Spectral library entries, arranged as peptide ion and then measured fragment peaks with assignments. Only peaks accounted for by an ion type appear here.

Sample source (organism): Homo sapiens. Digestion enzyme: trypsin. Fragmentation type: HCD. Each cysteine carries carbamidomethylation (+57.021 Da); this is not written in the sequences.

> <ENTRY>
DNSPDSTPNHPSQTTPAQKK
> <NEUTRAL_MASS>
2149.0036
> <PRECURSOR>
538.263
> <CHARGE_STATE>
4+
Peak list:
110.073=113 = imm. H
129.104=161 = y1-18
157.099=99 = int(SP-28)
185.094=204 = int(SP)
202.084=126 = a2
212.068=197 = b2-18
213.053=238 = b2-17
213.089=130 = int(PD)
230.079=779 = b2
275.210=134 = y2
282.110=131 = int(SPD-18)
286.184=294 = y5^2+
297.158=141 = int(PAQ)
300.121=102 = int(SPD)
317.112=147 = b3
349.164=103 = int(PNH)
425.253=88 = int(PAQK)
474.308=103 = y4
478.591=85 = y13^3+
543.306=317 = y10^2+
571.361=999 = y5
611.979=694 = y17^3+
640.989=146 = y18^3+
717.384=492 = y13^2+
767.906=118 = y14^2+
768.407=128 = y14^2+ isotope
811.422=276 = y15^2+
860.426=90 = y16-17^2+
868.934=270 = y16^2+
1085.610=211 = y10
Confidence in the match: 99%